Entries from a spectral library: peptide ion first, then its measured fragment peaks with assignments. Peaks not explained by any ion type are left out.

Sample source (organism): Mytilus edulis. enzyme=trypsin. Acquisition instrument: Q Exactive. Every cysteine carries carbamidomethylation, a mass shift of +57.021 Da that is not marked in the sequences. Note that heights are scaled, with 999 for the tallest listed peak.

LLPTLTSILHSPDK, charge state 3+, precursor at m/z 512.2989
110.0712, 668 = H immonium
129.1020, 744 = y1-H2O
130.0858, 300 = y1-NH3
147.1122, 552 = y1
199.1794, 999 = a2
227.1742, 298 = b2
338.1824, 88 = internal LHS
359.1904, 338 = y3
436.9061, 81 = y12+++
446.2254, 446 = y4
583.2784, 350 = y5
696.3569, 143 = y6
809.4413, 110 = y7
896.4802, 224 = y8
997.5378, 455 = y9
1110.5930, 228 = y10
Chance of being right: 99%

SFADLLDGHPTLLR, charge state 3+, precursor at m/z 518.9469
110.0711, 137 = H immonium
120.0805, 628 = F immonium
167.0922, 29 = internal GH-CO
175.1183, 163 = y1
187.1431, 129 = internal TL-CO
195.0867, 72 = internal GH
201.1227, 113 = internal DL-CO
207.1120, 999 = a2
215.1374, 27 = internal TL
229.1172, 65 = internal DL
235.1069, 156 = b2
271.1750, 33 = y2-NH3
288.2019, 354 = y2
300.1530, 88 = internal ADL
310.1155, 29 = internal DGH
334.1387, 26 = internal FAD
342.2007, 30 = internal DLL
397.2389, 50 = y7++
401.2855, 31 = y3
423.1984, 24 = internal LDGH
454.7476, 22 = y8++
511.2876, 66 = y9++
567.8321, 79 = y10++
581.3765, 24 = y5-H2O
582.3647, 35 = y5-NH3
599.3860, 817 = y5
625.3401, 26 = y11++
660.8706, 22 = y12++
736.4451, 69 = y6
793.4650, 301 = y7
908.4941, 317 = y8
1021.5701, 138 = y9
Chance of being right: 99%

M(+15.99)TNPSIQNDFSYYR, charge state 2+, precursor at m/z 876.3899
136.0755, 77 = Y immonium
175.1181, 118 = y1
185.0919, 107 = b2-CH4SO
249.0894, 487 = b2
363.1279, 73 = b3
695.3242, 78 = y11++
735.3473, 312 = y5
964.4142, 288 = y7
1074.4501, 68 = y8-H2O
1092.4720, 376 = y8
1205.5486, 262 = y9
1292.5734, 122 = y10
1389.6451, 999 = y11
Chance of being right: 99%